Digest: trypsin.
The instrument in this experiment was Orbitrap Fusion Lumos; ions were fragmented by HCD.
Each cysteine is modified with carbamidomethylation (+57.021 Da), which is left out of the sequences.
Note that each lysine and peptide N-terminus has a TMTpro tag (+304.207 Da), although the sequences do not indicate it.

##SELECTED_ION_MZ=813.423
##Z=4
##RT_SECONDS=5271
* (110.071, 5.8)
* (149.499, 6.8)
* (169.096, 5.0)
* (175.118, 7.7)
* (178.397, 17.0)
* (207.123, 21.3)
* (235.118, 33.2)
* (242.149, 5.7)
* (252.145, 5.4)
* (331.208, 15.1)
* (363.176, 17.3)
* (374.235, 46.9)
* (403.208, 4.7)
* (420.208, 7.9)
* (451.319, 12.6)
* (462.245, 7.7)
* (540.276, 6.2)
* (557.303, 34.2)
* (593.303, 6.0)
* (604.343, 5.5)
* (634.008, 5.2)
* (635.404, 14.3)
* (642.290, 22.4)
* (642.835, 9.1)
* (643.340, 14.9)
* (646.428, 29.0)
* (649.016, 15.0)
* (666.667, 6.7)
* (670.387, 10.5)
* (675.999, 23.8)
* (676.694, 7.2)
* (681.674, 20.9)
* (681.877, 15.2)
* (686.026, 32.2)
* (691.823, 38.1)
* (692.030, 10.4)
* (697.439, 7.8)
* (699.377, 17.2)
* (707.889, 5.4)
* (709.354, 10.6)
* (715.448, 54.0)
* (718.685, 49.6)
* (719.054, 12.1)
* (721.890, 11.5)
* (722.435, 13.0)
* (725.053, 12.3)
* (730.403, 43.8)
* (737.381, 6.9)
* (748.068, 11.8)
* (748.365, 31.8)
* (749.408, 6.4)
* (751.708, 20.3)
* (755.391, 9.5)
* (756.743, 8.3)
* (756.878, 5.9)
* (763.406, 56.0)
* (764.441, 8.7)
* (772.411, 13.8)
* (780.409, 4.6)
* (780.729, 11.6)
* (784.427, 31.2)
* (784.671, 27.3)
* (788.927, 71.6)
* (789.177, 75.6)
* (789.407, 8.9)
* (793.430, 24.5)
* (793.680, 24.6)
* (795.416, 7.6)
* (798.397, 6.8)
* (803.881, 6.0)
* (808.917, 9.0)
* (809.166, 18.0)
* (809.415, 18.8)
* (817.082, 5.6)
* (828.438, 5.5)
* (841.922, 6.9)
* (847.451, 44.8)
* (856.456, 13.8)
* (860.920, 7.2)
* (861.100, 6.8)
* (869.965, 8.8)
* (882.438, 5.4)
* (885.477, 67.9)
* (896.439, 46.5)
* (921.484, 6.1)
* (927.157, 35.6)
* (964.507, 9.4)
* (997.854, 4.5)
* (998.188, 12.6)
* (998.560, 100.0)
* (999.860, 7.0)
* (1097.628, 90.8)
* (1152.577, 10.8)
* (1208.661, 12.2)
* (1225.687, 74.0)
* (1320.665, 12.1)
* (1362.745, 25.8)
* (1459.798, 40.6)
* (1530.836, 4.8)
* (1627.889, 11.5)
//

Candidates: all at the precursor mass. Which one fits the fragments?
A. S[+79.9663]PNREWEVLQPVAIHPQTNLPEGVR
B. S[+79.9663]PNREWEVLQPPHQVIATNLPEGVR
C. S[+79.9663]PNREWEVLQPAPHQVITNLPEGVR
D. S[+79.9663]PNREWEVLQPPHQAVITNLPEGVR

S[+79.9663]PNREWEVLQPAPHQVITNLPEGVR (C). Matched b and y ion counts: 16 for A, 16 for B, 27 for C and 20 for D.

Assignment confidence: 99%
Fragment ions: 110.071 is imm(H), 169.096 is int PA, 175.118 is y1, 207.123 is int PH-CO, 235.118 is int PH, 242.149 is int LQ, 331.208 is y3, 363.176 is int PHQ, 403.208 is int PAPH, 420.208 is b4++, 462.245 is int PHQV, 540.276 is y5-NH3, 557.303 is y5, 593.303 is b7-H3PO4++, 604.343 is y11-H2O++, 642.290 is b7++, 642.835 is b8-H3PO4++, 670.387 is y6, 675.999 is b14+++, 681.877 is y12++, 691.823 is b8++, 699.377 is b9-H3PO4++, 718.685 is b15+++, 721.890 is y13-NH3++, 730.403 is y13++, 748.365 is b9++, 751.708 is b16+++, 763.406 is b10-H3PO4++, 784.427 is y7, 788.927 is parent-H3PO4++++, 789.177 is parent-H3PO4++++ 13C, 789.407 is b17+++, 803.881 is b10-NH3++, 808.917 is parent-H2O++++, 809.166 is parent-NH3++++, 809.415 is parent-NH3++++ 13C, 847.451 is b12-H3PO4++, 860.920 is b11++, 861.100 is b19+++, 869.965 is y16-NH3++, 885.477 is y8, 896.439 is b12++, 927.157 is y24+++, 964.507 is b14-H3PO4++, 998.560 is y9, 1097.628 is y10, 1208.661 is y11-NH3, 1225.687 is y11, 1362.745 is y12, 1459.798 is y13, 1530.836 is y14, 1627.889 is y15